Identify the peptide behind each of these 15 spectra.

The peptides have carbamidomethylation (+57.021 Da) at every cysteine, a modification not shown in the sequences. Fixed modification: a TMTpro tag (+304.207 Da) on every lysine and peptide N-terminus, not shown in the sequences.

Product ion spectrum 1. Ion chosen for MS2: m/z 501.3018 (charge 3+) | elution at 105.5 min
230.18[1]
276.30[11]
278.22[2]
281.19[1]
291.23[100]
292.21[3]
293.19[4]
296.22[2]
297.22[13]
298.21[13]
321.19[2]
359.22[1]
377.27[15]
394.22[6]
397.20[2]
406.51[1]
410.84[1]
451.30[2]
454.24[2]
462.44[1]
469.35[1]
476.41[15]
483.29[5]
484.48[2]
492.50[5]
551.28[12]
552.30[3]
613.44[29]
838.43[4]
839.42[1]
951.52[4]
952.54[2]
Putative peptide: FLVSGDQK
Conf.: 85%
Identified fragments: [(838.43, "y5"), (839.42, "y5 M+1")]

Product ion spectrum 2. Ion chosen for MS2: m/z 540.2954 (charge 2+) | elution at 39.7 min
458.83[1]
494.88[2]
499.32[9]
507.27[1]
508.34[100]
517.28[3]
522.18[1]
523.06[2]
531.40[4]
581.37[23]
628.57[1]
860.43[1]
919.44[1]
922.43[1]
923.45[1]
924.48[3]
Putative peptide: M(ox)EPGGLR
Conf.: 90%
Identified fragments: [(499.32, "y5"), (531.40, "parent-H2O++"), (581.37, "b2")]

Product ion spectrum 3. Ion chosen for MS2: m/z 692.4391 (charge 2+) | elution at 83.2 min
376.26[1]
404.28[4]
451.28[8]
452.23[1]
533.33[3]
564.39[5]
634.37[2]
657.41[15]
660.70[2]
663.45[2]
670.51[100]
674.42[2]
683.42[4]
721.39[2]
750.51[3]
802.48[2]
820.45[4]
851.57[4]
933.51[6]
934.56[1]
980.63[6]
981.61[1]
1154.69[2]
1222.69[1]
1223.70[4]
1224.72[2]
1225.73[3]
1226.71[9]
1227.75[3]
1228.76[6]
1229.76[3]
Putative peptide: VETSVIK
Conf.: 99%
Identified fragments: [(376.26, "a1"), (404.28, "b1"), (451.28, "y1"), (452.23, "y1 M+1"), (533.33, "b2"), (564.39, "y2"), (634.37, "b3"), (663.45, "y3"), (683.42, "parent-H2O++"), (721.39, "b4"), (750.51, "y4"), (802.48, "b5-H2O"), (820.45, "b5"), (851.57, "y5"), (933.51, "b6"), (934.56, "b6 M+1"), (980.63, "y6"), (981.61, "y6 M+1")]

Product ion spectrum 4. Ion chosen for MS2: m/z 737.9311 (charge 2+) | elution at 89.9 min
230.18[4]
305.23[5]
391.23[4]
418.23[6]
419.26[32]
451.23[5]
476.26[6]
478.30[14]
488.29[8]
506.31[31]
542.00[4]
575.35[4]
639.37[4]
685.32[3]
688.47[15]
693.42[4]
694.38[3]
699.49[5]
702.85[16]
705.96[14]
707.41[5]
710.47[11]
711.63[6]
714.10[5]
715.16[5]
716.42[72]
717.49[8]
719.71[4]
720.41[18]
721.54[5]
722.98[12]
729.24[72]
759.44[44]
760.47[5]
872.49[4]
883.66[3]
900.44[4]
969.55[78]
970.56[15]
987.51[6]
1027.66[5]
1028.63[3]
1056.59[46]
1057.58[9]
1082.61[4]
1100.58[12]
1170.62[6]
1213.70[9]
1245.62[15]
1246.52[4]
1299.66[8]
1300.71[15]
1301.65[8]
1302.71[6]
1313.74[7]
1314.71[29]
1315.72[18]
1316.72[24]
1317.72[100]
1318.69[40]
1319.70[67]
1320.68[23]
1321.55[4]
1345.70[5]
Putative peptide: NSPLPSSIISR
Conf.: 99%
Identified fragments: [(391.23, "a1"), (419.26, "b1"), (478.30, "a2"), (506.31, "b2"), (688.47, "a4"), (699.49, "b4-NH3"), (716.42, "b4"), (717.49, "b4 M+1"), (729.24, "parent-H2O++"), (759.44, "y7"), (760.47, "y7 M+1"), (900.44, "b6"), (969.55, "y9"), (970.56, "y9 M+1"), (987.51, "b7"), (1056.59, "y10"), (1057.58, "y10 M+1"), (1082.61, "b8-H2O"), (1100.58, "b8"), (1213.70, "b9"), (1300.71, "b10"), (1301.65, "b10 M+1")]

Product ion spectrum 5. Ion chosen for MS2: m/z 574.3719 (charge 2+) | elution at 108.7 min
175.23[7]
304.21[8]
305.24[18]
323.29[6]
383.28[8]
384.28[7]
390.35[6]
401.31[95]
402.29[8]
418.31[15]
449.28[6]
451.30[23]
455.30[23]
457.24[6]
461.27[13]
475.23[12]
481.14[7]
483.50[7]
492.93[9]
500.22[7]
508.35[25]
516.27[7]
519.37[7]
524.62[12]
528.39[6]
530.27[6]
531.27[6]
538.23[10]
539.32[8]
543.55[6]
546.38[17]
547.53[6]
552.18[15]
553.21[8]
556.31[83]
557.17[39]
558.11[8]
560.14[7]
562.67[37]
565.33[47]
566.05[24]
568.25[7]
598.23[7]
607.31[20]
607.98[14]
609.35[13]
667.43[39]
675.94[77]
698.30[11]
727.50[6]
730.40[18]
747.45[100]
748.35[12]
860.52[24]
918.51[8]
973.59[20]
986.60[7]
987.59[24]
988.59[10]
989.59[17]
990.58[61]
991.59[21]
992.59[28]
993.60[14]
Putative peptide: ITLDLIR
Conf.: 95%
Identified fragments: [(175.23, "y1"), (383.28, "y3-H2O"), (390.35, "a1"), (401.31, "y3"), (402.29, "y3 M+1"), (418.31, "b1"), (516.27, "y4"), (519.37, "b2"), (565.33, "parent-H2O++"), (730.40, "y6"), (747.45, "b4"), (748.35, "b4 M+1"), (860.52, "b5"), (973.59, "b6")]

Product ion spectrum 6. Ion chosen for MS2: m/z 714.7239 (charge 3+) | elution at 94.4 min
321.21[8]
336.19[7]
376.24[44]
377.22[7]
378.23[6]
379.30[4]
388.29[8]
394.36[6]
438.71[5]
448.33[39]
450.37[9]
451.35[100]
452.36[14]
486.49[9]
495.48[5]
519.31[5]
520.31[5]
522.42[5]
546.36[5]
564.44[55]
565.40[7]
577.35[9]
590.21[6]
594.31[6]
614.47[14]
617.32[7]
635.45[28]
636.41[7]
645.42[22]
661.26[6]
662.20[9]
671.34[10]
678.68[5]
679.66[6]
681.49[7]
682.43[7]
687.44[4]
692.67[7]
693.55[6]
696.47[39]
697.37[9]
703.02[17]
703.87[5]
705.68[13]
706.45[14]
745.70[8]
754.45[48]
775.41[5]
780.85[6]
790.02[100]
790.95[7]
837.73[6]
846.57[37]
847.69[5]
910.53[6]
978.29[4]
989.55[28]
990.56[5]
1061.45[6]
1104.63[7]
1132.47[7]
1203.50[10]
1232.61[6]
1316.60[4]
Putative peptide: APGMNTIDQGM(ox)AALK
Conf.: 99%
Identified fragments: [(376.24, "b1"), (377.22, "b1 M+1"), (451.35, "y1"), (452.36, "y1 M+1"), (486.49, "b7-H2O++"), (546.36, "y2-H2O"), (564.44, "y2"), (565.40, "y2 M+1"), (577.35, "y8++"), (635.45, "y3"), (645.42, "b10++"), (661.26, "b4"), (706.45, "y4"), (754.45, "b12++"), (775.41, "b5"), (780.85, "b13-H2O++"), (790.02, "b13++"), (846.57, "b14++"), (910.53, "y6"), (989.55, "b7"), (990.56, "b7 M+1"), (1104.63, "b8"), (1232.61, "b9")]

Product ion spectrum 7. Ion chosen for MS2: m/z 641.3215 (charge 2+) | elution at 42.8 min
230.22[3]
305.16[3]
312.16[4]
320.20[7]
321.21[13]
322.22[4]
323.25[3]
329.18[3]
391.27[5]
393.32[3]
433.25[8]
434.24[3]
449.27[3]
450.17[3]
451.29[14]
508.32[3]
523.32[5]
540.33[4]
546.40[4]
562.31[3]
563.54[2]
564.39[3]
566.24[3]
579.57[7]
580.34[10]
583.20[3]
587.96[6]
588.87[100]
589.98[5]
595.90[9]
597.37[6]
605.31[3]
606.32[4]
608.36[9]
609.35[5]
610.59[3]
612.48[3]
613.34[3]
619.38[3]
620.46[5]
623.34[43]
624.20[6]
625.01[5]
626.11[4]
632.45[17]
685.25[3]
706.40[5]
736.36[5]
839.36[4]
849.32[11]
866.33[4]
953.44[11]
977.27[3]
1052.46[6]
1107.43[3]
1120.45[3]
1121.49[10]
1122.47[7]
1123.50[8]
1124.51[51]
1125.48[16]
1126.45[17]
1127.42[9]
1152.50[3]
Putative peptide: QLCCSPGR
Conf.: 90%
Identified fragments: [(312.16, "y3-NH3"), (329.18, "y3"), (433.25, "b1"), (434.24, "b1 M+1"), (546.40, "b2"), (632.45, "parent-H2O++"), (706.40, "b3"), (736.36, "y6"), (849.32, "y7"), (866.33, "b4"), (953.44, "b5"), (1107.43, "b7")]

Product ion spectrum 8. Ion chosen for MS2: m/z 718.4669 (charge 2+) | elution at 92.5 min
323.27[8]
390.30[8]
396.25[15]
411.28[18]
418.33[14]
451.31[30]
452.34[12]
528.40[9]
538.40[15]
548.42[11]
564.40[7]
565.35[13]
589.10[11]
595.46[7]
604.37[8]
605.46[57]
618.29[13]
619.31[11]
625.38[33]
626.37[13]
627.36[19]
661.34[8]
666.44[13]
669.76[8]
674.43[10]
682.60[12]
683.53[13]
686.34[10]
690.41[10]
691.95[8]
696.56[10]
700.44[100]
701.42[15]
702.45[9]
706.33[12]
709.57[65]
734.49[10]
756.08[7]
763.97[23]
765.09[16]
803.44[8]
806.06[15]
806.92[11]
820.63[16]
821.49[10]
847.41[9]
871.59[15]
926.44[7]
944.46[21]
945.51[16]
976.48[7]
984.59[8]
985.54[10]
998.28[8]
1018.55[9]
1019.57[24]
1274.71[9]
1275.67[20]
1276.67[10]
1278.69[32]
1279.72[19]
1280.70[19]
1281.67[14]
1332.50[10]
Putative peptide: FIHGLIK
Conf.: 90%
Identified fragments: [(451.31, "y1"), (564.40, "y2"), (565.35, "b2"), (674.43, "a3"), (709.57, "parent-H2O++"), (734.49, "y4"), (871.59, "y5"), (984.59, "y6"), (985.54, "b6")]

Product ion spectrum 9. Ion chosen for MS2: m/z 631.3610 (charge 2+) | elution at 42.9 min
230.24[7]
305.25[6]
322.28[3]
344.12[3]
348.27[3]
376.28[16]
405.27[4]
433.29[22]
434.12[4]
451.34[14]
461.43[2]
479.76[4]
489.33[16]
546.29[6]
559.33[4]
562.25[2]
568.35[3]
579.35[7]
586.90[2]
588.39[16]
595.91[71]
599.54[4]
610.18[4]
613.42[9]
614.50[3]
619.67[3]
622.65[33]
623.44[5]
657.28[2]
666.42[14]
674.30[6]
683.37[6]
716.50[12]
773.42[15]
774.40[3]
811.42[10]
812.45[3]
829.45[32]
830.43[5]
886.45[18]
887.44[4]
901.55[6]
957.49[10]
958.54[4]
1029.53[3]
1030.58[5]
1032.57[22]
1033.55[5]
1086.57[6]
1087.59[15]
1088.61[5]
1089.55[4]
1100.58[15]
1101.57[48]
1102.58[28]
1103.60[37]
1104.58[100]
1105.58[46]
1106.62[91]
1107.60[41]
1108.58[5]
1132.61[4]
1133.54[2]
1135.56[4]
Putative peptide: AIVQGQGER
Conf.: 90%
Identified fragments: [(344.12, "y3-NH3"), (348.27, "a1"), (376.28, "b1"), (461.43, "a2"), (489.33, "b2 or y4"), (546.29, "y5"), (588.39, "b3"), (622.65, "parent-H2O++"), (657.28, "y6-NH3"), (674.30, "y6"), (716.50, "b4"), (773.42, "y7"), (774.40, "y7 M+1"), (886.45, "y8"), (887.44, "y8 M+1"), (901.55, "b6"), (958.54, "b7"), (1087.59, "b8"), (1088.61, "b8 M+1")]

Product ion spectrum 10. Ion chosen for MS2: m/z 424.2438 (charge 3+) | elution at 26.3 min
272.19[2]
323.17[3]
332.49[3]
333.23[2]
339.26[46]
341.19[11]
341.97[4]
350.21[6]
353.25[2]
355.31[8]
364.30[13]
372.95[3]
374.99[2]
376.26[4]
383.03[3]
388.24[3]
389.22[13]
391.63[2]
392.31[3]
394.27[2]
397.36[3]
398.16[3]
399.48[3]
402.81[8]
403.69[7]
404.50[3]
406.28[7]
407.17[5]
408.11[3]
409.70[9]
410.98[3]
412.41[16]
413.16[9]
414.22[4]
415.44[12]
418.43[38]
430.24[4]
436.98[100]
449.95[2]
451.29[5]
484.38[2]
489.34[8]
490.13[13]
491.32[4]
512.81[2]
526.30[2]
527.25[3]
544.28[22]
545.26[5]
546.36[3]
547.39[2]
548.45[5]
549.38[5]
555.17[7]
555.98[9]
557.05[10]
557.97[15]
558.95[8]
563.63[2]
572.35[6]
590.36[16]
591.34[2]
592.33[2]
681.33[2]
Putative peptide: ALTHNGTPR
Conf.: 99%
Identified fragments: [(272.19, "y2"), (341.19, "y6++"), (364.30, "b4++"), (376.26, "b1"), (412.41, "b5-H2O++"), (418.43, "parent-H2O+++"), (430.24, "y4"), (489.34, "b2"), (544.28, "y5"), (545.26, "y5 M+1"), (590.36, "b3"), (591.34, "b3 M+1"), (681.33, "y6")]

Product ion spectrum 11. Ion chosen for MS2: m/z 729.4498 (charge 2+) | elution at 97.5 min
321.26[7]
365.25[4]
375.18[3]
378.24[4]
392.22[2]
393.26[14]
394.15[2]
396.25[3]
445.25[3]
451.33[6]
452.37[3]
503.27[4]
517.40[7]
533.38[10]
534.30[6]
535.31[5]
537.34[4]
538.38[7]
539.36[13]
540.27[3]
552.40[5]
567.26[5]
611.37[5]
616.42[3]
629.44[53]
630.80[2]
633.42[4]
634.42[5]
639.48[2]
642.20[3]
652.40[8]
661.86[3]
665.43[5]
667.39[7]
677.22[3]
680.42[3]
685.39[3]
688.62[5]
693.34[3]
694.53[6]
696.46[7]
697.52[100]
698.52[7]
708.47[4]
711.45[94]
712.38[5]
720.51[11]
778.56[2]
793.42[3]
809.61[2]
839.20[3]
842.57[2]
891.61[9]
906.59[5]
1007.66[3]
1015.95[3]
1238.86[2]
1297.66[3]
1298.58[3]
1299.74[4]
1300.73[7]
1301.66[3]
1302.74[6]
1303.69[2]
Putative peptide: M(ox)DLLLTK
Conf.: 90%
Identified fragments: [(451.33, "y1"), (539.36, "a2"), (552.40, "y2"), (567.26, "b2"), (652.40, "a3"), (665.43, "y3"), (680.42, "b3"), (720.51, "parent-H2O++"), (778.56, "y4"), (793.42, "b4"), (891.61, "y5"), (906.59, "b5"), (1007.66, "b6")]

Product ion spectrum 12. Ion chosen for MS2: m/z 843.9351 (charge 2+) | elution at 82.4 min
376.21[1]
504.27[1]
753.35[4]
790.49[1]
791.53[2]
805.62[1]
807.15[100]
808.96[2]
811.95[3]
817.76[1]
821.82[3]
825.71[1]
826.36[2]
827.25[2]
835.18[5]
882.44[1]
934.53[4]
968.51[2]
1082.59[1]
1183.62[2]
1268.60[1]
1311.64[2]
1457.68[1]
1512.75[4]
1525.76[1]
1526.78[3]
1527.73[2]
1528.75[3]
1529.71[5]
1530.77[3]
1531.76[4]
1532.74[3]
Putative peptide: AQTSLESQFTDR
Conf.: 90%
Identified fragments: [(753.35, "y6"), (835.18, "parent-H2O++"), (934.53, "b6"), (1512.75, "b11")]

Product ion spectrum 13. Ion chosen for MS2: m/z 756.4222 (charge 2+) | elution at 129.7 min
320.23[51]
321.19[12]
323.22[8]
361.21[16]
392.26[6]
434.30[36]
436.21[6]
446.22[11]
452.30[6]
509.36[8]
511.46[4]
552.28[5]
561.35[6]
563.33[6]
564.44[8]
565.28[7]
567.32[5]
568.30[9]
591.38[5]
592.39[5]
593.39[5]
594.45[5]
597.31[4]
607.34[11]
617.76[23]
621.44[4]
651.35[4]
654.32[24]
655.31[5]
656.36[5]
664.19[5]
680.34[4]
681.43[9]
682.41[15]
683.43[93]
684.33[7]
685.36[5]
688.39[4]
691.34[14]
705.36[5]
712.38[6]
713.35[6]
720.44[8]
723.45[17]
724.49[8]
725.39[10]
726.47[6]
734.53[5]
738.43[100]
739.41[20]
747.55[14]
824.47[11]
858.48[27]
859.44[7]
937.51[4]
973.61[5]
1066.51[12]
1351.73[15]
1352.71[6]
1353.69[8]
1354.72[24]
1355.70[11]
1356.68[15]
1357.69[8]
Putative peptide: SFDAVLEALSR
Conf.: 90%
Identified fragments: [(392.26, "b1"), (446.22, "y4"), (654.32, "b3"), (655.31, "b3 M+1"), (688.39, "y6"), (725.39, "b4"), (726.47, "b4 M+1"), (747.55, "parent-H2O++"), (824.47, "b5"), (858.48, "y8"), (859.44, "y8 M+1"), (937.51, "b6"), (973.61, "y9"), (1066.51, "b7")]

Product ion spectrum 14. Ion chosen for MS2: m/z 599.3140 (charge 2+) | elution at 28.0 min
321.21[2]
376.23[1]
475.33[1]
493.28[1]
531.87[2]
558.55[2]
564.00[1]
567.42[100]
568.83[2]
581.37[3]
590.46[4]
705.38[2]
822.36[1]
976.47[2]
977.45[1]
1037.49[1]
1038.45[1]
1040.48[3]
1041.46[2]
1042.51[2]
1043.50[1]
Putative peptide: AVTEM(ox)NGR
Conf.: 90%
Identified fragments: [(590.46, "parent-H2O++")]

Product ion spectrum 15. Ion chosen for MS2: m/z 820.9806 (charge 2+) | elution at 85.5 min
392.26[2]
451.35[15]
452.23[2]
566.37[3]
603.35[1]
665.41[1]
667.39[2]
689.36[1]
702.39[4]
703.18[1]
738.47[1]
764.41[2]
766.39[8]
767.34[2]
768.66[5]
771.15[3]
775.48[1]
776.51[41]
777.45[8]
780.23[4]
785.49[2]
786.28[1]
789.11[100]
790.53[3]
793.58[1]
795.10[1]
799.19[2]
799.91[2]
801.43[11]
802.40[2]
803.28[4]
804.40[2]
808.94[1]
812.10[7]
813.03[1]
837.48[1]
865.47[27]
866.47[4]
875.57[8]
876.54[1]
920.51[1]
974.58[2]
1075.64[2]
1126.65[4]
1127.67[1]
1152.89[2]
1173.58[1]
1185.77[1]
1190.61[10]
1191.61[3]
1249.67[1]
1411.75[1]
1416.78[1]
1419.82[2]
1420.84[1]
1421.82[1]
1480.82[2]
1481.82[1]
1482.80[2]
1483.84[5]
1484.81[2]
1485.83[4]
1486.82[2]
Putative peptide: SM(ox)QVVPLDK
Conf.: 99%
Identified fragments: [(451.35, "y1"), (452.23, "y1 M+1"), (566.37, "y2"), (667.39, "b3"), (766.39, "b4"), (767.34, "b4 M+1"), (776.51, "y4"), (777.45, "y4 M+1"), (812.10, "parent-H2O++"), (865.47, "b5"), (866.47, "b5 M+1"), (875.57, "y5"), (876.54, "y5 M+1"), (1075.64, "b7"), (1190.61, "b8"), (1191.61, "b8 M+1")]

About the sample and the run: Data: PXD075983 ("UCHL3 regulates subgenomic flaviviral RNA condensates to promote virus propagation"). The biological material was derived from Homo sapiens. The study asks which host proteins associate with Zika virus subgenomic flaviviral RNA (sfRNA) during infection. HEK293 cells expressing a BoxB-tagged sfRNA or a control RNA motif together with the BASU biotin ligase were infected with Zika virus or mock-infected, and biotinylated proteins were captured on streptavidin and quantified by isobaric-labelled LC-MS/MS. Biotin-labelled proteins captured on streptavidin magnetic beads, eluted by boiling, digested, TMT labelled, peptides fractionated; LC-MS/MS on Q Exactive Orbitrap. The sample: strain: HEK293; material: streptavidin pulldown of cell lysate; extract: biotinylated proteins (BASU proximity labelling, streptavidin enrichment); mixed conditions: ZIKV sfRNA-BoxB or control RNA motif, Zika virus or mock infection. Cleaved with trypsin. Instrument and fragmentation method: Q Exactive HF, CID. Fragments were measured at unit resolution, so match them within 0.5 m/z.